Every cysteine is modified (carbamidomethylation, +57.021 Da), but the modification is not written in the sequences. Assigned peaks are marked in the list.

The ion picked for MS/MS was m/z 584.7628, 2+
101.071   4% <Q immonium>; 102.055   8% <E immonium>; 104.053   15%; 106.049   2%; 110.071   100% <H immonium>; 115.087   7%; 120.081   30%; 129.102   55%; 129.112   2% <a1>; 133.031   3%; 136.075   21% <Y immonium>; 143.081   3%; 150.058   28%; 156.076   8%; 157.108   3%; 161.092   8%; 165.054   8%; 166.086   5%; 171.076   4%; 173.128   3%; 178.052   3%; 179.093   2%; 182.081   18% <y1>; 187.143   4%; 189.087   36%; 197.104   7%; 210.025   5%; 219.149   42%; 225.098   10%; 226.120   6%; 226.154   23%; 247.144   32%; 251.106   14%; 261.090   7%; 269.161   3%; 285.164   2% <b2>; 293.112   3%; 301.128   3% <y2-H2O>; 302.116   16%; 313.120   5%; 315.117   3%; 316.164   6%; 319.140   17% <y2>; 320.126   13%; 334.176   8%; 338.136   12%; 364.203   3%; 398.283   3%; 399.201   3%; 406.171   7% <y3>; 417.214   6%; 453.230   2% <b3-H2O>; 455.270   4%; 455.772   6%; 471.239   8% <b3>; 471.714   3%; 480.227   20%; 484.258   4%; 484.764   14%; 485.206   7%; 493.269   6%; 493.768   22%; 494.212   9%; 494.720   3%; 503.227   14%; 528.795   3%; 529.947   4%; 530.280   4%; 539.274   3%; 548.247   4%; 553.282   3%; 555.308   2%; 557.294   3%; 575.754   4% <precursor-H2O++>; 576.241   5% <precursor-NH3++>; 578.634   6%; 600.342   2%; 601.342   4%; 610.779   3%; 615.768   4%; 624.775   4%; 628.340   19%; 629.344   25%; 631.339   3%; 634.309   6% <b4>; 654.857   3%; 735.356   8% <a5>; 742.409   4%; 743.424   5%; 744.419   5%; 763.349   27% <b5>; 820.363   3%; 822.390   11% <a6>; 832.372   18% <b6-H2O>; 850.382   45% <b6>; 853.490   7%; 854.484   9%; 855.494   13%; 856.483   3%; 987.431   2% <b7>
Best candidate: RQWYESHY (prob. 0.99)
Modified residues: none; Molecular formula: C54H69N15O15; Precursor error: +1.1 ppm; Intensity explained: 31%; Cleavages seen: 6 of 7; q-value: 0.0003; From protein: Small ribosomal subunit protein eS8 (RPS8, P62241); Protein positions: 110-117; Organism: Homo sapiens; Measured neutral mass: 1167.511 Da; Residues whose order the peaks leave open: R1-Q2

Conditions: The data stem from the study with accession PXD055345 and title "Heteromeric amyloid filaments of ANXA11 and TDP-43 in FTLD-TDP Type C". Species of origin: Homo sapiens. Conditions of this sample: material: prefrontal cortex, sarkosyl-insoluble filament extract; clinical group: FTLD-TDP type C; extract: sarkosyl-insoluble, chymotrypsin digest; fraction: 3. Enzyme used for proteolysis: chymotrypsin. The fragmentation method was HCD, and the measurements were made on Q Exactive Plus.